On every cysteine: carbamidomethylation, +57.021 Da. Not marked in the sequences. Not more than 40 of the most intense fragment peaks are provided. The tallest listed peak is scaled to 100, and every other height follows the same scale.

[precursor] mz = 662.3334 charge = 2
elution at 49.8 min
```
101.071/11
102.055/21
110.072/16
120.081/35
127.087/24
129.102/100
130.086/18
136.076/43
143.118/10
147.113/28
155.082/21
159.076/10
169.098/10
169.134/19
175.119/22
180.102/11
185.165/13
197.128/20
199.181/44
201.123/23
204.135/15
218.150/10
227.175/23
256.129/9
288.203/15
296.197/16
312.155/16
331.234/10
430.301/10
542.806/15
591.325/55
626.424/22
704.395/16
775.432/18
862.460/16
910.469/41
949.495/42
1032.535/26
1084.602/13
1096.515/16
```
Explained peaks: {"y1": 147.113, "y8": 910.469, "b2": 155.082, "b3": 256.129, "y1-H2O": 129.102, "y1-NH3": 130.086, "a2": 127.087, "imm(E)": 102.055, "imm(F)": 120.081, "imm(Y)": 136.076}
Ranked matches:
1. GPTGTPYEGGIFK (confidence 90%)
PTMs: none
Formula: C61H90N14O19
Theoretical neutral mass: 1322.6507 Da
Intensity explained: 38%
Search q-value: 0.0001
From protein: E2 ubiquitin-conjugating enzyme (PANT1444_LOCUS20076, A0A7S0I3C1)
Protein's organism: Phaeocystis antarctica
Order taken from the database: G1-P2, G4-T5, P6-F12

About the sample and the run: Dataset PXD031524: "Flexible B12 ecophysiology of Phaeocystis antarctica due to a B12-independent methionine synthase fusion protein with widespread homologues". Organism(s): Phaeocystis antarctica. The enzyme used for digestion was trypsin. Measurements were performed with Q Exactive as the instrument.